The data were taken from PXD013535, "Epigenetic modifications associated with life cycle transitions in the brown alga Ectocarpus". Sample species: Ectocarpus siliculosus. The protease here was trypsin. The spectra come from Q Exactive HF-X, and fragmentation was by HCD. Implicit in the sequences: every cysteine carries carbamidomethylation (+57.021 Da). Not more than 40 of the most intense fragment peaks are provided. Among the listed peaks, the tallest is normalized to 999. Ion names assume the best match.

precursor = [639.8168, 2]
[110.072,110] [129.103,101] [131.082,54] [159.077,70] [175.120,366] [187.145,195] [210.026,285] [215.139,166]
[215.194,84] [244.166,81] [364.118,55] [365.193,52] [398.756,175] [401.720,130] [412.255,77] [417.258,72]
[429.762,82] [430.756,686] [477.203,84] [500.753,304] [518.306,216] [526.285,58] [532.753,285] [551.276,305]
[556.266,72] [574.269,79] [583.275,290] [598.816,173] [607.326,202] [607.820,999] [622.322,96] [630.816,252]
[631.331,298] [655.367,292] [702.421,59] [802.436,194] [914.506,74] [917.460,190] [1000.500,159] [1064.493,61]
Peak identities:
| m/z | ion |
|---|---|
| 110.072 | immonium H |
| 175.120 | y(1) |
| 187.145 | a(2) |
| 215.139 | b(2) |
| 364.118 | internal TM(+15.99)D |
| 401.720 | y(6) 2+ |
| 417.258 | y(3) |
| 477.203 | b(4) |
| 500.753 | y(8)-CH4SO 2+ |
| 518.306 | y(4) |
| 532.753 | y(8) 2+ |
| 551.276 | y(9)-CH4SO 2+ |
| 574.269 | y(9)-H2O 2+ |
| 583.275 | y(9) 2+ |
| 607.820 | precursor-CH4SO 2+ |
| 630.816 | precursor-H2O 2+ |
| 655.367 | y(5) |
| 802.436 | y(6) |
| 917.460 | y(7) |
| 1000.500 | y(8)-CH4SO |
| 1064.493 | y(8) |
Leading candidate: LTM(+15.99)DFHTNKR - high, 99%
Modifications: oxidation on M3 | Bond coverage: 8 of 9 | Source protein: 40S ribosomal protein S17 (Esi_0035_0049, D7FYT5) | Protein's organism: Ectocarpus siliculosus | Order not fixed by the main ion series: N8-K9